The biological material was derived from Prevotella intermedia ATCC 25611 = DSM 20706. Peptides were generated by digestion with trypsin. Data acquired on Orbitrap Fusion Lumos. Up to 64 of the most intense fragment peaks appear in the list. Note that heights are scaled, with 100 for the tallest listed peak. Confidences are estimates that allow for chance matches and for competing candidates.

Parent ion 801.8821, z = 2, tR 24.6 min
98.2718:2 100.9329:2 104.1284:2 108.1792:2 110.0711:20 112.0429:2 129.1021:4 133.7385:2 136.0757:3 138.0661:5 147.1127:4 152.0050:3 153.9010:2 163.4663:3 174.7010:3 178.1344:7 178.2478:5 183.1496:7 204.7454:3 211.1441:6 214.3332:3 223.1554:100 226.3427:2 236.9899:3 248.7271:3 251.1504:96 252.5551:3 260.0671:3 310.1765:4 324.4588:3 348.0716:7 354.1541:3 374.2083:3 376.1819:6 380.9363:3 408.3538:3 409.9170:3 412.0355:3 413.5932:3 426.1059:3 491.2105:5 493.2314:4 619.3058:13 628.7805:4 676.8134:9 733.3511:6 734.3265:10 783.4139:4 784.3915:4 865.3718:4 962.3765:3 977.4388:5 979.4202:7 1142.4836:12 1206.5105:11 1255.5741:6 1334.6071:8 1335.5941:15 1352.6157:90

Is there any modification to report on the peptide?
No, there is none to report.

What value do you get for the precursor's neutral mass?
Computed: 1601.750 Da. Method: (m/z − 1.00728) × 2.

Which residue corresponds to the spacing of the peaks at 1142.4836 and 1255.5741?
The gap amounts to 113.0905; the matching residue is leucine or isoleucine (L/I) at residue mass 113.0841.

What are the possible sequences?
HLPIYNMDKDNDK, probability 0.99

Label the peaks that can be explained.
y1 147.1127 | y3 376.1819 | y4 491.2105 | y5 619.3058 | y6 734.3265 | y7 865.3718 | y8 979.4202 | y9 1142.4836 | y10 1255.5741 | y11 1352.6157 | y11^2 676.8134 | y12^2 733.3511 | b2 251.1504 | y1-18 129.1021 | y8-17 962.3765 | y11-18 1334.6071 | y11-17 1335.5941 | a2 223.1554 | internal LP-28 183.1496 | internal LP 211.1441 | internal PIY 374.2083 | imm H 110.0711 | imm Y 136.0757

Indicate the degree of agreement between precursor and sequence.
The calculated m/z is 801.8827, so the error is -0.7 ppm.

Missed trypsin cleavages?
Missed after K9; count 1.

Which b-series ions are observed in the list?
b2.